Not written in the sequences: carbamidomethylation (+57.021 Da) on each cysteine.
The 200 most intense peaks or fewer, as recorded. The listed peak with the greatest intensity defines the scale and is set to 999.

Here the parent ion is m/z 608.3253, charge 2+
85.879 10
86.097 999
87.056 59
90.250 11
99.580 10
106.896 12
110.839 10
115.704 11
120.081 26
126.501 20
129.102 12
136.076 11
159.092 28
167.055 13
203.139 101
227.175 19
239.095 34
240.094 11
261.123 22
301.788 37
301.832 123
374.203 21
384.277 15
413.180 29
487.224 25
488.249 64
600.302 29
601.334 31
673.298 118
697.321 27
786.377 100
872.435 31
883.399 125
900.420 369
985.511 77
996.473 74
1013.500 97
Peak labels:
- 203.139: y2
- 413.180: b3
- 673.298: b5
- 786.377: b6
- 900.420: b7
- 1013.500: b8
- 883.399: b7-NH3
- 996.473: b8-NH3
- 985.511: a8
- 227.175: int. LL
- 261.123: int. PY
- 374.203: int. PYL
- 488.249: int. PYLN
- 600.302: int. PEPYL
- 601.334: int. PYLNL
- 86.097: immonium L/I
- 87.056: immonium N
- 136.076: immonium Y
- 159.092: immonium W
Sequence: WPEPYLNLLA [99%]
Modifications: none
Chemical formula: C60H86N12O15
Theoretical neutral mass: 1214.6336 Da
Explained intensity: 84%
Bond coverage: 5 of 9
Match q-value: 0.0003
Source protein: Polynucleotide 5'-hydroxyl-kinase GRC3 (CLP1, A0A8S8ZWX7)
Location: 478-487
Protein's organism: Sordaria macrospora
Observed mass: 1214.636 Da
Stretches of unproven order: W1-E3, P4-Y5, L9-A10

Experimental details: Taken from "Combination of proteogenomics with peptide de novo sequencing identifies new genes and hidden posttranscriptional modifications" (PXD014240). Organism(s): Sordaria macrospora. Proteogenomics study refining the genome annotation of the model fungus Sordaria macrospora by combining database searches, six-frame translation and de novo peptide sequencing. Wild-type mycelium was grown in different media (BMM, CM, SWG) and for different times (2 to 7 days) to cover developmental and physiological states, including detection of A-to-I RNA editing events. Experimental condition: strain: R19027 (wild type); genotype: wild type; genome: PRJNA391581; material: mycelium; time: 7 days; medium: BMM liquid medium; method: trypsin digestion, pH 8. Enzymatic digestion was performed using trypsin.